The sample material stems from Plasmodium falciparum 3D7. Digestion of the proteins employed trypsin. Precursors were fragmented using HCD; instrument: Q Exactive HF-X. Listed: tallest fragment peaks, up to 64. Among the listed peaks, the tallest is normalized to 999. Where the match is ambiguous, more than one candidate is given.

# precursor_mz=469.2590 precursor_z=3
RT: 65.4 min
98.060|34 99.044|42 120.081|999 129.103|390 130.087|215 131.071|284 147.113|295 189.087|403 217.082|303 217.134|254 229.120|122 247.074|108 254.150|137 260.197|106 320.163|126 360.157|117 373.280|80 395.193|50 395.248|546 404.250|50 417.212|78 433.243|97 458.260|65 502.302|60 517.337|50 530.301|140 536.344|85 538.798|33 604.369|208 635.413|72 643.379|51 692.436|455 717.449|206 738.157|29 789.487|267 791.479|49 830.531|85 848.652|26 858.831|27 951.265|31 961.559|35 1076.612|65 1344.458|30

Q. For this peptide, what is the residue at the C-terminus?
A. K (lysine).

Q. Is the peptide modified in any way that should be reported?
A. None to report.

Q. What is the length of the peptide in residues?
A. The peptide is 12 residues long.

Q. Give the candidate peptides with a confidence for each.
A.
#1 SEIDMLLSLKEK (high, 99%)

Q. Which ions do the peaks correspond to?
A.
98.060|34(?) 99.044|42(?) 120.081|999(?) 129.103|390(y1-18) 130.087|215(y1-17) 131.071|284(?) 147.113|295(y1) 189.087|403(a2) 217.082|303(b2) 217.134|254(?) 229.120|122(?) 247.074|108(?) 254.150|137(?) 260.197|106(?) 320.163|126(?) 360.157|117(internal-IDM) 373.280|80(?) 395.193|50(?) 395.248|546(?) 404.250|50(y3) 417.212|78(?) 433.243|97(?) 458.260|65(internal-SLKE) 502.302|60(?) 517.337|50(y4) 530.301|140(y9-17^2+) 536.344|85(?) 538.798|33(y9^2+) 604.369|208(y5) 635.413|72(?) 643.379|51(?) 692.436|455(?) 717.449|206(y6) 738.157|29(?) 789.487|267(?) 791.479|49(?) 830.531|85(y7) 848.652|26(?) 858.831|27(?) 951.265|31(?) 961.559|35(y8) 1076.612|65(y9) 1344.458|30(?)